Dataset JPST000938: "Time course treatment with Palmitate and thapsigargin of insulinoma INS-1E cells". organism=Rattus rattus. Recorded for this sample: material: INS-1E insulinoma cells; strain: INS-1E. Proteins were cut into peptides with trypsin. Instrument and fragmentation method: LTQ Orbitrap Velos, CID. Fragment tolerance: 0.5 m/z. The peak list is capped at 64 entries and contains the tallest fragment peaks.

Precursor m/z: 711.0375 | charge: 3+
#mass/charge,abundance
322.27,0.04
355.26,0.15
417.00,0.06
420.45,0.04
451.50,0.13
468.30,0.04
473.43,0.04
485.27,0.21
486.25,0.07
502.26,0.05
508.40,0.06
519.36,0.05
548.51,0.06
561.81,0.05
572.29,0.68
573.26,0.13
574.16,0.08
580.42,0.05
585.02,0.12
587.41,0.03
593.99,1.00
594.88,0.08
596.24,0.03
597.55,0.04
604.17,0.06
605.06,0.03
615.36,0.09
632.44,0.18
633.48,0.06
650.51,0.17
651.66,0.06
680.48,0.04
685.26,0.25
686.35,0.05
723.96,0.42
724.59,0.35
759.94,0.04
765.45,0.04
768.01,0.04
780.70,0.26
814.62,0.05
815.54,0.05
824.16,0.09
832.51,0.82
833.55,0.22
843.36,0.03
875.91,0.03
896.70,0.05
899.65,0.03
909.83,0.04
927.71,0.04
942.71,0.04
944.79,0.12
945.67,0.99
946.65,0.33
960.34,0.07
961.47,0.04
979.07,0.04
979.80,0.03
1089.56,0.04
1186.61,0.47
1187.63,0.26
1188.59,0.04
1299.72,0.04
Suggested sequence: (itraq8)-DVLAEIPEQFLSYM(ox)R [99%]
Elemental formula: C89[13C]7H151N22[15N]O29S; Theoretical neutral mass: 2130.0974 Da; Precursor mass error: -3.2 ppm; Share of listed intensity explained: 72%; Protein: Copine-8 (Cpne8, B5DEX3); Protein positions: 539-553; Precursor neutral mass: 2130.091 Da; Order taken from the database: D1-V2, A4-I6, E8-F10
Peak annotations:
* 322.27 = y2
* 485.27 = y3
* 572.29 = y4
* 685.26 = y5
* 1089.56 = y8
* 1186.61 = y9
* 593.99 = y9(2+)
* 519.36 = b2
* 632.44 = b3
* 945.67 = b6
* 723.96 = b10(2+)
* 780.70 = b11(2+)
* 824.16 = b12(2+)
* 979.07 = b14(2+)
* 468.30 = y3-NH3
* 585.02 = y9-H2O(2+)
* 650.51 = y10(2+) or b9(2+)
* 832.51 = b5 or y6
* 486.25 = y3 isotope
* 573.26 = y4 isotope
* 633.48 = b3 isotope
* 686.35 = y5 isotope
* 946.65 = b6 isotope
* 1187.63 = y9 isotope